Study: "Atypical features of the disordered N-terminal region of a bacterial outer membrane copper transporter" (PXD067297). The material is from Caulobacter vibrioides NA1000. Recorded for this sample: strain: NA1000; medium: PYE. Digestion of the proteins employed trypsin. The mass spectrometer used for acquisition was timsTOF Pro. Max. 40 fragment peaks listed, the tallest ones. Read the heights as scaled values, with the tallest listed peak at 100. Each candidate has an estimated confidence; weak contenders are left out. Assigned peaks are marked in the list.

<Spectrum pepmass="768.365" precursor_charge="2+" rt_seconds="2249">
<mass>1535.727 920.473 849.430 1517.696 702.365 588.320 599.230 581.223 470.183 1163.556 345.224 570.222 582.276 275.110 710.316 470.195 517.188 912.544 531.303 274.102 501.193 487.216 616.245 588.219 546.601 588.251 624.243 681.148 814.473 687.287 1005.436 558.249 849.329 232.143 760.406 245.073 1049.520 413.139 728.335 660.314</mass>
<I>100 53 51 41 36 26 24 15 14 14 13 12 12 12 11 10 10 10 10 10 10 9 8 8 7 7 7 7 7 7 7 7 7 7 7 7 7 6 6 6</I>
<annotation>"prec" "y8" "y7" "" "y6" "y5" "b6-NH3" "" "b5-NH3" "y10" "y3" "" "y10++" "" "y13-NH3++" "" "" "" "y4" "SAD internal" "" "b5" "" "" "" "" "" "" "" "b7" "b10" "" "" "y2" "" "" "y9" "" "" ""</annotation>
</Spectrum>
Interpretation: VSADNEAFNGWIGR (prob. 99%)
Chemical formula: C67H98N20O22; Share of listed intensity explained: 65%; Backbone bonds with an ion: 9 of 13; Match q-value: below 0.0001; Species: Caulobacter vibrioides